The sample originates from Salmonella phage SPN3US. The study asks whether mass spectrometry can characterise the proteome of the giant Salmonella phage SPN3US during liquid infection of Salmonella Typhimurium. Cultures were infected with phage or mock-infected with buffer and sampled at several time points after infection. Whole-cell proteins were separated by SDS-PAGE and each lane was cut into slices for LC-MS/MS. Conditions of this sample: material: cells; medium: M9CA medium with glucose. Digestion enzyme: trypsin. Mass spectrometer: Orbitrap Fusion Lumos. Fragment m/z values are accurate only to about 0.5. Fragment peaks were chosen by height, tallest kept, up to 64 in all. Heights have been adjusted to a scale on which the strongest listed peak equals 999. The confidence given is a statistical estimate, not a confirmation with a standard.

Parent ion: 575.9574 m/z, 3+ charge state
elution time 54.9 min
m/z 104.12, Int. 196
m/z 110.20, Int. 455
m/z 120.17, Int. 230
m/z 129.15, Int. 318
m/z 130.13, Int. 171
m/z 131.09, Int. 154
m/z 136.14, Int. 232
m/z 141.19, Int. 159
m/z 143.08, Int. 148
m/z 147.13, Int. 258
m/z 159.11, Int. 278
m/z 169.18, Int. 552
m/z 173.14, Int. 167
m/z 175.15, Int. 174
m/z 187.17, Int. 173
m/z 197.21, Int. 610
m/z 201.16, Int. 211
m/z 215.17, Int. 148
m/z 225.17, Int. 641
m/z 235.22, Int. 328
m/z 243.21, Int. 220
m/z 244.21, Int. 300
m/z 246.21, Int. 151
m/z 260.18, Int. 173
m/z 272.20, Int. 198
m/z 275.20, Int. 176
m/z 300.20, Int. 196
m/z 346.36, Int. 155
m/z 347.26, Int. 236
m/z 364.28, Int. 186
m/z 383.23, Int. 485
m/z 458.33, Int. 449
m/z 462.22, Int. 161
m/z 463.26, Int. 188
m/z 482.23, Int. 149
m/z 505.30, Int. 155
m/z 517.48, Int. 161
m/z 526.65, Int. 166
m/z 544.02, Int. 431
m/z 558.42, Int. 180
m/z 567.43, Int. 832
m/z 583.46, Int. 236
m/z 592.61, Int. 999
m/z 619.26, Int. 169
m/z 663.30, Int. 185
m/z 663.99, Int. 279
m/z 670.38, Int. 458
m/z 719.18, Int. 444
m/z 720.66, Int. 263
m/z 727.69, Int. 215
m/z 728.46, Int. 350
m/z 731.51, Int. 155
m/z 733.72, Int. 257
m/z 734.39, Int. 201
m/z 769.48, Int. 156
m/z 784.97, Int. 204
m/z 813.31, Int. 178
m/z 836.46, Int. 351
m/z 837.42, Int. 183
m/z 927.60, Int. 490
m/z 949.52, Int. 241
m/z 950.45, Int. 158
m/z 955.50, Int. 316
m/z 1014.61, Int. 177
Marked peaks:
mz,ion
110.20,imm H
141.19,b2-H2O
159.11,b2
175.15,y1
244.21,a3
272.20,b3
347.26,y3
383.23,b4-H2O
462.22,y4
544.02,y9++
558.42,y5-NH3
567.43,b11-H2O++
592.61,y10++
663.30,y12++
813.31,y15++
836.46,y7
837.42,y7 iso1
949.52,y8
950.45,y8 iso1
Top candidate: TGLEAAPHLTC(cam)IDATR [almost certain, 99%]
Formula: C72H120N22O25S | Intensity explained: 35% | Backbone bonds with an ion: 11 of 15 | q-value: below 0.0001 | Neutral mass: 1724.850 Da | Order taken from the database: T10-I12, A14-T15